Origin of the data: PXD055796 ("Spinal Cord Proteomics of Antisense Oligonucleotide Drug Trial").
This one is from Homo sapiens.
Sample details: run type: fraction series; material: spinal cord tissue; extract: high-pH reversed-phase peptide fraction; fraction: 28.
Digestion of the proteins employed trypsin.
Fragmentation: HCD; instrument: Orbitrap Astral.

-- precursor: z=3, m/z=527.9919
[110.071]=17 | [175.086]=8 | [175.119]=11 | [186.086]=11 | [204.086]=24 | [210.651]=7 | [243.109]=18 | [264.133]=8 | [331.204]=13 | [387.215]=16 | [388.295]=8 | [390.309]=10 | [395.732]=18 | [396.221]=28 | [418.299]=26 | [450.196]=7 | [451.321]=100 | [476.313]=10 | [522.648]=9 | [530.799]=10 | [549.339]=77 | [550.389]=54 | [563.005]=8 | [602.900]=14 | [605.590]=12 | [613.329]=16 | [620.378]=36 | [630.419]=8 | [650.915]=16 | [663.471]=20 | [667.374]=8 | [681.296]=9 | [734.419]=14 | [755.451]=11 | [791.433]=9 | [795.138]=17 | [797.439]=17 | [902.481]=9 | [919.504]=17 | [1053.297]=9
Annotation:
- 451.321: y(1)+
- 549.339: b(2)+
- 550.389: y(2)+
- 620.378: b(3)+
- 418.299: b(1)+
- 663.471: y(3)+
- 243.109: internal-ANG
- 919.504: b(6)+
- 734.419: b(4)+
- 186.086: internal-AN
- 390.309: a(1)+
- 791.433: b(5)+
- 902.481: b(6)-NH3+
Top candidate: [TMTpro]-LMANGQLVK[TMTpro] - 99%
Mods: a TMTpro tag on the N-terminus and a TMTpro tag on K9; Chemical formula: C58[13C]14H126N14[15N]4O18S; Theoretical neutral mass: 1580.9569 Da; Explained intensity: 54%; Cleavages seen: 8 of 8; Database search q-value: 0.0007; Specificity: one end was not made by the enzyme